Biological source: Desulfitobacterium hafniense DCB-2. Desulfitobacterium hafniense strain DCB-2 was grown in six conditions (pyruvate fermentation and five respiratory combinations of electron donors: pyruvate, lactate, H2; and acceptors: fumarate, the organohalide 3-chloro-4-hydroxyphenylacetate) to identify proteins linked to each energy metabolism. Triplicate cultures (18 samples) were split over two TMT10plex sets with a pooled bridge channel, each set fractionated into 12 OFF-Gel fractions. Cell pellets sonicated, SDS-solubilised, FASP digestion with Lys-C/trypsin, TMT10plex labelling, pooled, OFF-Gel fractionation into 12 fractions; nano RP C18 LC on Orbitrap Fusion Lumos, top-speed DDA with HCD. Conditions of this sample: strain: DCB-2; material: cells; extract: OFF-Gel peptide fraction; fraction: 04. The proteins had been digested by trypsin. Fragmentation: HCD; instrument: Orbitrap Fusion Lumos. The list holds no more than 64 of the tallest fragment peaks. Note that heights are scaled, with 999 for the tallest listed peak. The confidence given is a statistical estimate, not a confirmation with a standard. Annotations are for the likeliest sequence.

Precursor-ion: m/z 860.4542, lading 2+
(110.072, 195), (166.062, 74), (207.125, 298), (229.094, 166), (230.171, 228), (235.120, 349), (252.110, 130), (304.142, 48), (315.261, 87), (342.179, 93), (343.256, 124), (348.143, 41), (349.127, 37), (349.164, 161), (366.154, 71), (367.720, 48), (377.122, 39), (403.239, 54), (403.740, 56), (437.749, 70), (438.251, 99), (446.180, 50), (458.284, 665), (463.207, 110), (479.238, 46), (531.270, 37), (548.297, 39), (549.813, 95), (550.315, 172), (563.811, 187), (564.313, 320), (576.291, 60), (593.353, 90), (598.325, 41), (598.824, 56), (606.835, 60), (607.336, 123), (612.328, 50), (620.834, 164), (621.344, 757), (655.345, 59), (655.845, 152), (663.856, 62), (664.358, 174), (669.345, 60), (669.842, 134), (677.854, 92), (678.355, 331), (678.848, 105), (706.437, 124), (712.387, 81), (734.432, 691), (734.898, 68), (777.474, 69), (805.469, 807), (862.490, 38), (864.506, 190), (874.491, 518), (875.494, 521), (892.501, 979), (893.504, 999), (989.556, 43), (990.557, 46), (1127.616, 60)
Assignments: 343.26 (b1 +(+229.16)-L), 458.28 (b2 +D), 621.34 (b3 +Y), 734.43 (b4 +L), 805.47 (b5 +A), 892.50 (b6 +S), 989.56 (b7 +P), 563.81 (b8^2 +H), 620.83 (b9^2 +N), 677.85 (b10^2 +N), 874.49 (b6-18), 669.35 (b10-17^2), 315.26 (a1), 593.35 (a3), 706.44 (a4), 777.47 (a5), 864.51 (a6), 207.13 (internal-PH-28), 229.09 (internal-NN), 235.12 (internal-PH), 252.11 (internal-HN), 342.18 (internal-NNL), 349.16 (internal-PHN), 366.15 (internal-HNN), 463.21 (internal-PHNN), 479.24 (internal-HNNL), 576.29 (internal-PHNNL), 110.07 (H immonium), 230.17 (cleaved tag), 875.49 (b6-18 13C), 893.50 (b6 13C), 990.56 (b7 13C)
Proposed sequence: (+229.16)-LDYLASPHNNLAY (0.99)
PTMs: a TMT 6/10/11-plex tag on the N-terminus | Molecular formula: C76[13C]4H119N18[15N]O23 | Mass error: +6.3 ppm | Explained intensity: 76% | Backbone bonds with an ion: 10 of 12 | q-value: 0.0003 | From protein: NADH-quinone oxidoreductase subunit D (nuoD, Q24UB8) | Location: 71-83 | Precursor neutral mass: 1718.894 Da | Cleavage: one end was not made by the enzyme